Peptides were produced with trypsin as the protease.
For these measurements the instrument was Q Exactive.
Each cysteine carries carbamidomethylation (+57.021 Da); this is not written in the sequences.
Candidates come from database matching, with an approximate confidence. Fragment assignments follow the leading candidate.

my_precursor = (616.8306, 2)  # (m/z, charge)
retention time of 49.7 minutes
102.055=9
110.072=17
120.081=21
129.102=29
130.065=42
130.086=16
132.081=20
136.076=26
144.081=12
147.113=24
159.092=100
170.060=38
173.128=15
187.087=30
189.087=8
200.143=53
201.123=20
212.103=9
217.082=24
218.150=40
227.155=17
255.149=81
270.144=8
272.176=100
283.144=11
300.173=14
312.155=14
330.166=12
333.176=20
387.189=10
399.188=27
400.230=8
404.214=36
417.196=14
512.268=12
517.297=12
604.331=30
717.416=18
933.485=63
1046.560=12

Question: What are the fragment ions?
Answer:
y1 +K	147.113
y2 +A	218.150
y3 +D	333.176
y4 +A	404.214
y5 +I	517.297
y6 +S	604.331
y7 +I	717.416
y9 +SE	933.485
b2 +WL	300.173
y1-H2O	129.102
y1-NH3	130.086
y2-NH3	201.123
y4-NH3	387.189
a2	272.176
internal SE-CO	189.087
internal SE	217.082
internal LSE-H2O	312.155
internal LSE	330.166
internal SEIS	417.196
imm(E)	102.055
imm(W)	159.092

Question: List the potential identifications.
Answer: WLSEISIADAK - 99%

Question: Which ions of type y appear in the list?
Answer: y1, y2, y3, y4, y5, y6, y7 and y9.